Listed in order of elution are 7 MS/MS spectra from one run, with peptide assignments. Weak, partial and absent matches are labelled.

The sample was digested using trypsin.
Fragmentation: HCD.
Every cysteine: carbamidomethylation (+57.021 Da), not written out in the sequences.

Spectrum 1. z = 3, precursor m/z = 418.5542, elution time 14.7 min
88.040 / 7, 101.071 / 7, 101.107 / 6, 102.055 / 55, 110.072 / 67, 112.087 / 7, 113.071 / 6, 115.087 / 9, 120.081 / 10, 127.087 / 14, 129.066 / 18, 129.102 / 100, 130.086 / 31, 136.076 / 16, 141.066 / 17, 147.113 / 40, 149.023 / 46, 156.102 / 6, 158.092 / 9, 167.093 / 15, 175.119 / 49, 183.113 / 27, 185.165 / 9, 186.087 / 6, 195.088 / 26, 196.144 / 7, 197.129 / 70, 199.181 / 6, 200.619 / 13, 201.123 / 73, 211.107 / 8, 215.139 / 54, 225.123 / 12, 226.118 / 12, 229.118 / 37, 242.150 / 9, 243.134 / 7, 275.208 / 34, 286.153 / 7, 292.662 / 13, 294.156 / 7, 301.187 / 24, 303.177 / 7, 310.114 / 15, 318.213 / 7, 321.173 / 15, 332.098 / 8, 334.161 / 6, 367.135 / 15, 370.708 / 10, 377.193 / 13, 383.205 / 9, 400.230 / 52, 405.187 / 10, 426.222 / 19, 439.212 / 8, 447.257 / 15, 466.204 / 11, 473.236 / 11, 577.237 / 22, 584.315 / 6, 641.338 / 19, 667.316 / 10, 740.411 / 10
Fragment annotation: none made
Top candidate: no confident match

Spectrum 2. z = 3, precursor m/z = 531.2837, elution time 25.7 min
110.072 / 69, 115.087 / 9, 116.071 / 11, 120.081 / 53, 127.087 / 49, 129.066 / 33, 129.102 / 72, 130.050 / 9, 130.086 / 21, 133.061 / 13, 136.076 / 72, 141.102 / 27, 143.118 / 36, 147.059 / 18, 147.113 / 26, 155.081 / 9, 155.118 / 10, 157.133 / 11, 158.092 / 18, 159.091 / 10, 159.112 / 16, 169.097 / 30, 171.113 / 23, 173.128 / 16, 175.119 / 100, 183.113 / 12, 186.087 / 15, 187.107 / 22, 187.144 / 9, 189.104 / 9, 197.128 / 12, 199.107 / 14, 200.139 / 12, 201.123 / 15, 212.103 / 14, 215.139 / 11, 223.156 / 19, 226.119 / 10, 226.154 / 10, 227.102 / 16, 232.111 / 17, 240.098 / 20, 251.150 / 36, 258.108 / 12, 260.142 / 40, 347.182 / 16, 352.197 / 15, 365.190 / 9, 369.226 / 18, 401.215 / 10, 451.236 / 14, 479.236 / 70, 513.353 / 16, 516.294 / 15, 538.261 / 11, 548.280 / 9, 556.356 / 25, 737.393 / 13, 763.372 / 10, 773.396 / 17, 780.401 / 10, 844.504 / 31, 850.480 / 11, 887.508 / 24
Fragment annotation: y1 at 175.12, y4 at 556.36, y7 at 887.51, b2 at 251.15, b3 at 365.19, b4 at 479.24, y1-NH3 at 158.09, b3-H2O at 347.18, a2 at 223.16, Imm-H at 110.07, Imm-Y at 136.08
Top candidate: HLNNPEPAYPK(carb)LR
Confidence in the match: 85%

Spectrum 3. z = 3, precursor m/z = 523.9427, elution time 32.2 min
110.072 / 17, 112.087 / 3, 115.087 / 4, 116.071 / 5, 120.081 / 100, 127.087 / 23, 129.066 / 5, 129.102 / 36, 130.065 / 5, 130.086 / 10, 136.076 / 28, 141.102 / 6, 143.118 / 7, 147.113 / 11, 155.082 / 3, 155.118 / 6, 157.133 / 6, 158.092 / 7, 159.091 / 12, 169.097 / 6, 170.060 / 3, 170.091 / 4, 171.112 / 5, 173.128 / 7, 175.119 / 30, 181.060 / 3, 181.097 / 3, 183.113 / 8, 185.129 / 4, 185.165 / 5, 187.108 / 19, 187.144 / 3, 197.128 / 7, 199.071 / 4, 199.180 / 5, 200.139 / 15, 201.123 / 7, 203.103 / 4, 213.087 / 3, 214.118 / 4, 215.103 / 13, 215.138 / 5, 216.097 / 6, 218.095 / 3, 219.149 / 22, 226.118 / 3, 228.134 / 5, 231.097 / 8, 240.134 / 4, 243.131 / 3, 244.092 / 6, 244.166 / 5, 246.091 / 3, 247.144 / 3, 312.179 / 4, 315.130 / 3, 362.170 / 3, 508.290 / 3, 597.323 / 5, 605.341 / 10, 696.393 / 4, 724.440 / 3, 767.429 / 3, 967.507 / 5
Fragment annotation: y1 at 175.12, y2 at 312.18, y4 at 597.32, y5 at 696.39, y6 at 767.43, b2 at 247.14, b3 at 362.17, y1-NH3 at 158.09, a2 at 219.15, internal-NEA at 315.13, Imm-H at 110.07, Imm-R-NH3 at 112.09, Imm-F at 120.08
Top candidate: FVDVVNEAVNK(carb)HR
Confidence in the match: 70%

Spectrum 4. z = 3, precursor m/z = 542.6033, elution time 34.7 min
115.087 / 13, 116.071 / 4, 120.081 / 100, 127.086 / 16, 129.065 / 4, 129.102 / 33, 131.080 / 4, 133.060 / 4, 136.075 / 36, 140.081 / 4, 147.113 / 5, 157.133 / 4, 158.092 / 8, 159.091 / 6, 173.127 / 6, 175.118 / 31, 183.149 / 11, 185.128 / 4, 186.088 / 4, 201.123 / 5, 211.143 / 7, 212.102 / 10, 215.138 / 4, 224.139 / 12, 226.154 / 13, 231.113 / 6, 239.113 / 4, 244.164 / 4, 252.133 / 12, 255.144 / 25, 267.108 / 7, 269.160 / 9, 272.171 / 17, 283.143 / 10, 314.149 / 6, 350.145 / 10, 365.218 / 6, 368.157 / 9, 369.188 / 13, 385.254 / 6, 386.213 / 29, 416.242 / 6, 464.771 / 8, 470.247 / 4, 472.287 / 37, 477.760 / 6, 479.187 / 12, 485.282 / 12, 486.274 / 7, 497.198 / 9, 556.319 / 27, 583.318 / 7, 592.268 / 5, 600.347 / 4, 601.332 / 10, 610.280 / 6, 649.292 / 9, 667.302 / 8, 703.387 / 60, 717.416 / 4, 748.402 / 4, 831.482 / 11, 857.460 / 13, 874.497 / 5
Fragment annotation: y1 at 175.12, y2 at 272.17, y3 at 385.25, y4 at 472.29, y5 at 601.33, y6 at 748.40, b3 at 368.16, b4 at 497.20, b5 at 610.28, b6 at 667.30, y1-NH3 at 158.09, y2-NH3 at 255.14, y5-H2O at 583.32, b3-H2O at 350.15, b4-H2O at 479.19, b5-H2O at 592.27, b6-H2O at 649.29, Imm-F at 120.08
Top candidate: ETHELGPNFQ(deam)SLPR
Confidence in the match: 85%
Other possibilities: ETHELGPN(deam)FQSLPR (10%)
The peaks do not settle the modification site.

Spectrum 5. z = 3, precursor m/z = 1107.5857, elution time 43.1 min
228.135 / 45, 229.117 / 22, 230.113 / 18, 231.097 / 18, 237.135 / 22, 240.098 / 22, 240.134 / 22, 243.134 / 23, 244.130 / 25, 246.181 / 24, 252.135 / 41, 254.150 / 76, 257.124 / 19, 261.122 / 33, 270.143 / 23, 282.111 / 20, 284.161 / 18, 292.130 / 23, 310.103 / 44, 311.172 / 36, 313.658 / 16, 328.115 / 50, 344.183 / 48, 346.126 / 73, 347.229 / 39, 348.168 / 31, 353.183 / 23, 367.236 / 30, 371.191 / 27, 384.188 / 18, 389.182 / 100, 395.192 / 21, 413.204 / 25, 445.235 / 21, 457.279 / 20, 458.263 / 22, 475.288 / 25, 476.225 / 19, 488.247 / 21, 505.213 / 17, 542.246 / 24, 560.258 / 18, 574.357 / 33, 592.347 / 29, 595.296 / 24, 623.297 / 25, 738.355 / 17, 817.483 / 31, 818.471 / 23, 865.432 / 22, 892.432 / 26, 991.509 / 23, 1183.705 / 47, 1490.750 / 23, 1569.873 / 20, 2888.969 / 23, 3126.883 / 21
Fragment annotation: y2 at 246.18, y3 at 347.23, y4 at 475.29, y5 at 574.36, y8 at 817.48, y12 at 1183.71, y15 at 1569.87, b3 at 344.18, b4 at 445.24, b5 at 560.26, y4-H2O at 457.28, y4-NH3 at 458.26, b5-H2O at 542.25, internal-GSV at 244.13, internal-PTA-H2O at 252.14, internal-PGV at 254.15, internal-PTA at 270.14, internal-ETD-H2O at 328.12, internal-ETD at 346.13, internal-PGVI at 367.24, internal-PTAT at 371.19, internal-DLSP at 413.20
Top candidate: TIETDLSPTATQQQHVEEKPGVIGSVVQTVK with an M+1 precursor
Confidence in the match: 90%

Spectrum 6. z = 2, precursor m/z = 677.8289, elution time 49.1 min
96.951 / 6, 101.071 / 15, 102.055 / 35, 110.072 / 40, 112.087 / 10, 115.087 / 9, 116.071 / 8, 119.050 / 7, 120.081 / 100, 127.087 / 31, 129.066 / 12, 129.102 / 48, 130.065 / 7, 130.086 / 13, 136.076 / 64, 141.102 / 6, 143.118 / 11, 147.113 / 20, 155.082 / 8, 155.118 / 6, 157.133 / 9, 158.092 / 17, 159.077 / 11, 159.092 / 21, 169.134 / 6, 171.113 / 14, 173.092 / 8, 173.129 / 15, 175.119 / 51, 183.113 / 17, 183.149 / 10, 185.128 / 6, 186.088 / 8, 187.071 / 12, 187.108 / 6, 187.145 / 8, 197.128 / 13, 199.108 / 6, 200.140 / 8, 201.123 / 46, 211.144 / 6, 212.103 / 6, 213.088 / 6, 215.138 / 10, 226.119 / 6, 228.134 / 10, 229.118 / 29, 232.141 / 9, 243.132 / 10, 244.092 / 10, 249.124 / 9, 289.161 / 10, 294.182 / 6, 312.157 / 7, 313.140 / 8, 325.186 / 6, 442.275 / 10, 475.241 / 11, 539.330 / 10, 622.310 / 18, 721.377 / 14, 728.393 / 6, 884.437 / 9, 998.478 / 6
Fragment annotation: y1 at 175.12, y2 at 232.14, y3 at 289.16, y4 at 475.24, y5 at 622.31, y6 at 721.38, y7 at 884.44, y8 at 998.48, b2 at 171.11, b3 at 228.13, y1-NH3 at 158.09, a2 at 143.12, a3 at 200.14, internal-GGE at 244.09, Imm-E at 102.06, Imm-R-NH3 at 112.09, Imm-F at 120.08, Imm-Y at 136.08, Imm-W at 159.09
Top candidate: LGGENYVFWGGR
Confidence in the match: 99%

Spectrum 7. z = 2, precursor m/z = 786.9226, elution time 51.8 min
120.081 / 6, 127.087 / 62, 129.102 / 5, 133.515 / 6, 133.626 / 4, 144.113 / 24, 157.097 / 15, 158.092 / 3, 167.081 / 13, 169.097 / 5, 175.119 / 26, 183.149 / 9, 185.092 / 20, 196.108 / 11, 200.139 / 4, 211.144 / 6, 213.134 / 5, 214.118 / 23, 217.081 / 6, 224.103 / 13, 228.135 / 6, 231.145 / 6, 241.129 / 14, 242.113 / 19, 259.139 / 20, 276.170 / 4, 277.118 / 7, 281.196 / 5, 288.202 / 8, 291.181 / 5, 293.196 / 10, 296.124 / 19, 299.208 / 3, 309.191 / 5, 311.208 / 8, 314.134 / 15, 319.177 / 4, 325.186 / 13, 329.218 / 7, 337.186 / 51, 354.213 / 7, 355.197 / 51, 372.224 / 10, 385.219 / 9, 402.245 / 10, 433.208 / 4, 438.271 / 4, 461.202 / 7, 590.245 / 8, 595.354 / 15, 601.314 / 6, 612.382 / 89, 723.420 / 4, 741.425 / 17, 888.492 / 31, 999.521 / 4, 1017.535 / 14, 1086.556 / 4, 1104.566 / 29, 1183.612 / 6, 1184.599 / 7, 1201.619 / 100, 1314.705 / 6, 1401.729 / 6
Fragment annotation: y1 at 175.12, y2 at 288.20, y3 at 402.25, y5 at 612.38, y6 at 741.43, y7 at 888.49, y8 at 1017.54, y9 at 1104.57, y10 at 1201.62, y10^2 at 601.31, y11 at 1314.71, y12 at 1401.73, b2 at 259.14, b3 at 372.22, y1-NH3 at 158.09, y3-NH3 at 385.22, y5-NH3 at 595.35, y6-H2O at 723.42, y8-H2O at 999.52, y9-H2O at 1086.56, y10-H2O at 1183.61, y10-NH3 at 1184.60, b2-H2O at 241.13, b2-NH3 at 242.11, b3-H2O at 354.21, b3-NH3 at 355.20, a1 at 144.11, a2 at 231.15, internal-PS-CO at 157.10, internal-PS-H2O at 167.08, internal-LP-CO at 183.15, internal-PS at 185.09, internal-IN-CO at 200.14, internal-LP at 211.14, internal-SE at 217.08, internal-IN at 228.14, internal-EF at 277.12, internal-PSE-H2O at 296.12, internal-PSE at 314.13, internal-PIN at 325.19, internal-PINL at 438.27, internal-PSEF at 461.20, internal-PSEFE at 590.25, Imm-F at 120.08
Top candidate: K(carb)SLPSEFEPINLR
Confidence in the match: 85%